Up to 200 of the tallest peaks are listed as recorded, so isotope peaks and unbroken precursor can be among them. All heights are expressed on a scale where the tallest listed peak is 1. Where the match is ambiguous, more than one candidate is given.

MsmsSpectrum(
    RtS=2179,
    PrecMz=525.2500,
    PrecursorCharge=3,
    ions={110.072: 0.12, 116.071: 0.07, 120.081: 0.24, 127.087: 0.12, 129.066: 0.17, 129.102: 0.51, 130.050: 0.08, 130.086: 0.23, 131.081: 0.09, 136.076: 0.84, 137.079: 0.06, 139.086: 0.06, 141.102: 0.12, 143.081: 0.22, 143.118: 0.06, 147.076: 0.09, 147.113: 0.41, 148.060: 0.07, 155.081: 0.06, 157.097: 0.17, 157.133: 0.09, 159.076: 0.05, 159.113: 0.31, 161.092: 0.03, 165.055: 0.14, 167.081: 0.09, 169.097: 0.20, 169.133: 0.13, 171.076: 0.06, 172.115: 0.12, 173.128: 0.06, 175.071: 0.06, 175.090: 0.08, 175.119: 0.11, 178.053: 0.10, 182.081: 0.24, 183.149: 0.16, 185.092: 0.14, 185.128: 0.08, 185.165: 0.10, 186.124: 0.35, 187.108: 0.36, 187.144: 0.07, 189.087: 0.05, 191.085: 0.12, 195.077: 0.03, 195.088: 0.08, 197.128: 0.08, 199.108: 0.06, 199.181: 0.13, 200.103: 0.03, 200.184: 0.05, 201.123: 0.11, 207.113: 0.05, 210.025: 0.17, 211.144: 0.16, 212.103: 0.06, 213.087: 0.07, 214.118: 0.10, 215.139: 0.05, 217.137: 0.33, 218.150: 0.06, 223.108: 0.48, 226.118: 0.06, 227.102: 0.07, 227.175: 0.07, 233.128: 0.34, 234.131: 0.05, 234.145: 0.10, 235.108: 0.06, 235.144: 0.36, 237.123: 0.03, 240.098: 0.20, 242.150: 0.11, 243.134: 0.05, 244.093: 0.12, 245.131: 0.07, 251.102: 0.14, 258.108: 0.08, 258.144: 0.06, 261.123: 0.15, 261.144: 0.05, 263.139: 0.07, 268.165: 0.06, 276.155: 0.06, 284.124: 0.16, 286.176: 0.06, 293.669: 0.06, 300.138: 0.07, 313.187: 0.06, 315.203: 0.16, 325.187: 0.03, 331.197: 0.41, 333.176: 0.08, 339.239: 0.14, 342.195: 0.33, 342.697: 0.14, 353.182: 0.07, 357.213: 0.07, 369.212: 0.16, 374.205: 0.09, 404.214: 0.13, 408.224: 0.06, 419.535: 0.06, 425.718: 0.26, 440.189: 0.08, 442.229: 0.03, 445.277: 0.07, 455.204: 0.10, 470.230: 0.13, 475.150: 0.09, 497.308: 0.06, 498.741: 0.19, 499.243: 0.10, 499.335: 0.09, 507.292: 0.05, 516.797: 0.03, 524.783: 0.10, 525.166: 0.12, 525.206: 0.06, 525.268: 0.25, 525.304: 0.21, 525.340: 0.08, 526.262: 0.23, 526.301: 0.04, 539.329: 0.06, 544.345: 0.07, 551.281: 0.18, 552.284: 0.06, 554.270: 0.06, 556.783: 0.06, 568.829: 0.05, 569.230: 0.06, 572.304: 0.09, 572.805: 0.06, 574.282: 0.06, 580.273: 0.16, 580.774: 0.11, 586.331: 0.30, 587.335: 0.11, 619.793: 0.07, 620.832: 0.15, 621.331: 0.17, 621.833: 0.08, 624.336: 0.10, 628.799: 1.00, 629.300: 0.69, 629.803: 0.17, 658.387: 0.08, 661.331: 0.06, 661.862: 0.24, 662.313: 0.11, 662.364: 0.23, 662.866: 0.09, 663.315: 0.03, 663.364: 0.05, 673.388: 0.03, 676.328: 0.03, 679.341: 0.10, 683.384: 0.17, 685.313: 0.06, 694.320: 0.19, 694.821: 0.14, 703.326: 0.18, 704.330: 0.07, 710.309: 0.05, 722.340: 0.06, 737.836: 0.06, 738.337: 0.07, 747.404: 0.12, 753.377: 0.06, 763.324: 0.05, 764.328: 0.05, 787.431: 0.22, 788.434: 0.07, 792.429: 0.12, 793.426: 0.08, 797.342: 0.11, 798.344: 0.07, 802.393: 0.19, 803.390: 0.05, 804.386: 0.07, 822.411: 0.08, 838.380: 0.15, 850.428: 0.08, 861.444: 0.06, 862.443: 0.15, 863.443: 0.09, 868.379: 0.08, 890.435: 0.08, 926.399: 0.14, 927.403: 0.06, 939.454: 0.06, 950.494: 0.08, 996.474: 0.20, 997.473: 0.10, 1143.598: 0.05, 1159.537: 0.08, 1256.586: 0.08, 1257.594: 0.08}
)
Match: VSMPYGHVENEPSK (prob. 99%)
PTMs: none
Chemical formula: C68H104N18O23S
Calculated mass: 1572.7242 Da
Error: +2.5 ppm
Intensity explained: 33%
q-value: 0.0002
Source protein: Uncharacterized protein (PLOB_00034785, A0ABN8P1V8)
Residues whose order the peaks leave open: N10-E11
Ions assigned:
147.113  y1
234.145  y2
331.197  y3
574.282  y5
703.326  y6
802.393  y7
939.454  y8
470.230  y8^2
996.474  y9
498.741  y9^2
1159.537  y10
580.273  y10^2
1256.586  y11
628.799  y11^2
419.535  y11^3
694.320  y12^2
737.836  y13^2
187.108  b2
129.102  y1-H2O
130.086  y1-NH3
313.187  y3-H2O
157.097  y3-H2O^2
442.229  y4-H2O
685.313  y6-H2O
619.793  y11-H2O^2
169.097  b2-H2O
300.138  b3-H2O
159.113  a2
455.204  PYGH internal
554.270  PYGHV internal
110.072  Imm-H
136.076  Imm-Y
137.079  Imm-Y iso1
499.243  y9^2 iso1
580.774  y10^2 iso1
629.300  y11^2 iso1
629.803  y11^2 iso2
694.821  y12^2 iso1
704.330  y6 iso1
738.337  y13^2 iso1
803.390  y7 iso1
997.473  y9 iso1
1257.594  y11 iso1

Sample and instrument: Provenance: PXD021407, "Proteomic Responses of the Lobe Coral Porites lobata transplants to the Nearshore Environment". The analysed material came from Porites lobata. Coral host S9 fraction in 6 M urea, centrifuged to remove zooxanthellae; reduced, alkylated, trypsin-digested; nanoLC C18 (5-35% acetonitrile, 90 min) on Q Exactive, top-20 DDA, triplicate injections, QC every 5th injection. The sample: material: coral fragment; extract: host S9 post-mitochondrial protein fraction, tryptic digest. Proteolysis was carried out with trypsin. Mass spectrometer Q Exactive, fragmentation HCD.